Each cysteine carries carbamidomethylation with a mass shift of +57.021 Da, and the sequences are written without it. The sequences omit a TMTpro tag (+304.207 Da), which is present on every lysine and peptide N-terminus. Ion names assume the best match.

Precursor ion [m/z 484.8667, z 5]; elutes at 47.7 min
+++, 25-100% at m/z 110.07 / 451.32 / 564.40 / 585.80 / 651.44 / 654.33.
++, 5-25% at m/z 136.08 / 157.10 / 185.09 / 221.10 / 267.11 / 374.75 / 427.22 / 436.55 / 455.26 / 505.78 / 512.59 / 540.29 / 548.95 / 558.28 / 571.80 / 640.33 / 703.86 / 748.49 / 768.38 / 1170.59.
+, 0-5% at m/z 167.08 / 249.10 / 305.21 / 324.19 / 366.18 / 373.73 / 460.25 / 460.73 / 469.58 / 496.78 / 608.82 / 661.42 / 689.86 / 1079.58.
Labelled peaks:
- y1 +K, 451.32
- y2 +L, 564.40
- y3 +S, 651.44
- y4 +P, 748.49
- y4^2+, 374.75
- b3^2+ +RGE, 324.19
- b4^2+ +V, 373.73
- b5^2+ +Y, 455.26
- b6^2+ +T, 505.78
- b7 +C, 1170.59
- b7^2+, 585.80
- b8^2+ +H, 654.33
- b8^3+, 436.55
- b9^2+ +V, 703.86
- b9^3+, 469.58
- b10^2+ +E, 768.38
- b10^3+, 512.59
- b11^3+ +H, 558.28
- b6-H2O^2+, 496.78
- internal PS-CO, 157.10
- internal PS-H2O, 167.08
- internal PS, 185.09
- internal EH-H2O, 249.10
- internal EH, 267.11
- internal HVE, 366.18
- immonium H, 110.07
- immonium Y, 136.08
- tag ion, 305.21
What it could be:
* RGEVYTCHVEHPSLK (99%)
Modified residues: only the fixed ones
Chemical formula: C94[13C]14H172N26[15N]4O30S
Mass error: +1.8 ppm
Cleavages seen: 12 of 14
Measured neutral mass: 2419.297 Da

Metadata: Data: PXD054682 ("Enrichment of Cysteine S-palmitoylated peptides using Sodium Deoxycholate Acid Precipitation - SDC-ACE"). Species in the dataset: Acyrthosiphon pisum and Mus musculus. The study introduces SDC-ACE, an enrichment method for S-palmitoylated peptides based on their co-precipitation with sodium deoxycholate under acidic conditions. It is applied to mouse brain, to six mouse tissues compared by TMTpro labelling, and to brains of diabetic db/db mice versus wild type. Conditions of this sample: material: tissue membrane protein fraction (pooled TMT mix of six tissues); tmt channels: kidney, heart, brain, liver, brown adipose tissue, white adipose tissue (2 replicates each), tissue mixture; extract: SDC-ACE enriched de-palmitoylated peptides; method: TMTpro labelling, high pH RP fractionation, Orbitrap Exploris 480, HCD; fraction: high pH fraction 04. Digestion: trypsin. Fragmentation: HCD.